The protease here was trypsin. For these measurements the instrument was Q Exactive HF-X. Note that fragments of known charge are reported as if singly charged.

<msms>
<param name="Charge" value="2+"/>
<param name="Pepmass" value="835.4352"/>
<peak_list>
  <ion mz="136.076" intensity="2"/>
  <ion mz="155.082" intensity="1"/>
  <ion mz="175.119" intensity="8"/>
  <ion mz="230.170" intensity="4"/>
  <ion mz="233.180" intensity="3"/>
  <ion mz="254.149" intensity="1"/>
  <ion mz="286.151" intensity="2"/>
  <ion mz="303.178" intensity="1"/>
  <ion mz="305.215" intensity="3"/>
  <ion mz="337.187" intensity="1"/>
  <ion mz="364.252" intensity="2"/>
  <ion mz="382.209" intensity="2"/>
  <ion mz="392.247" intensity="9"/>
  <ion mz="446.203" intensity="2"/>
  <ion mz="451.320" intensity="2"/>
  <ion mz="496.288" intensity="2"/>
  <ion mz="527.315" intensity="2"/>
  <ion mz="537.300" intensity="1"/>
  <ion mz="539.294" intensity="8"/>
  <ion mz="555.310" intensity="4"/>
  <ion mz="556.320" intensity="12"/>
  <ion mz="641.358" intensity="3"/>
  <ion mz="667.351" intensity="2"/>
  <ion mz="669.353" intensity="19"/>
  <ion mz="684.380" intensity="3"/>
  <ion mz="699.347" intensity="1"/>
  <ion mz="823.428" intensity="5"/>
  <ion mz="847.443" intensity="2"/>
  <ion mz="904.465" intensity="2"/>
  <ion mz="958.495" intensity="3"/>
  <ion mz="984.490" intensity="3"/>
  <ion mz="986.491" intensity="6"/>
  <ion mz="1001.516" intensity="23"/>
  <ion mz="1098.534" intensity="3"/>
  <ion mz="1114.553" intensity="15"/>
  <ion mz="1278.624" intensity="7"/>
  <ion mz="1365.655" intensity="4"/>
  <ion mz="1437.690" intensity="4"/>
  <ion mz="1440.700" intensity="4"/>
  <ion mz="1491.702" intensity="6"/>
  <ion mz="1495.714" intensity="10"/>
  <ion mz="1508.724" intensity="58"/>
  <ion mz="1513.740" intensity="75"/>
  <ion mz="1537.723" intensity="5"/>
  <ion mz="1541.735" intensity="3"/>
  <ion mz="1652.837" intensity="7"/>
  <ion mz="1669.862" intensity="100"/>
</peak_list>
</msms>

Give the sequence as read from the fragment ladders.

In neutral form, the 2+ precursor at m/z 835.4352 has a mass of 1668.856 Da.

y series | from C-terminus | start H2O + H+ (19.018):
y1 175.119: +156.101 = R
y2 303.178: +128.059 = Q
y 556.320: +253.142 = a gap that may be P + R (this step gives no order)
y 684.380: +128.060 = Q
y 847.443: +163.063 = Y
y 904.465: +57.022 = G
y 1001.516: +97.051 = P
y 1278.624: +277.108 = a gap that may be N + Y (this step gives no order)
Spacing between the final y ion and MH+: 391.24 = S with the terminal +304.21

b ladder as read from the N-terminus, with a proton (1.007) as the base:
b1 392.247: +391.240 = S with the terminal +304.21
b2 555.310: +163.063 = Y
b3 669.353: +114.043 = N
b5 823.428: +154.075 = a gap that may be G + P (this step gives no order)
b6 986.491: +163.063 = Y
b7 1114.553: +128.062 = Q

These steps get as far as (+304.21)-SYNPGYQ{253.142}QR, leaving the gaps open.

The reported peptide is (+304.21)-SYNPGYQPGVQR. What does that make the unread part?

The gap of 253.142 is PGV, calculated 253.143.
Whole peptide: calculated 1668.854 Da, measured 1668.856.

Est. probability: 0.99
Peak labels: 1669.86 -> precursor | 1001.52 -> y9 | 669.35 -> b3 | 1114.55 -> b7 | 556.32 -> y5 | 392.25 -> b1 | 175.12 -> y1 | 539.29 -> y5-NH3 | 1278.62 -> y11 | 986.49 -> b6 | 823.43 -> b5 | 555.31 -> b2 | 305.22 -> whole tag | 641.36 -> a3 | 1098.53 -> y10-NH3 | 984.49 -> y9-NH3 | 958.50 -> a6 | 684.38 -> y6 | 446.20 -> int(PGYQ) | 382.21 -> int(QPGV) | 904.47 -> y8 | 527.32 -> a2 | 286.15 -> y2-NH3 | 847.44 -> y7 | 667.35 -> y6-NH3 | 364.25 -> a1 | 136.08 -> imm. Y | 254.15 -> int(PGV) | 303.18 -> y2 | 537.30 -> b2-H2O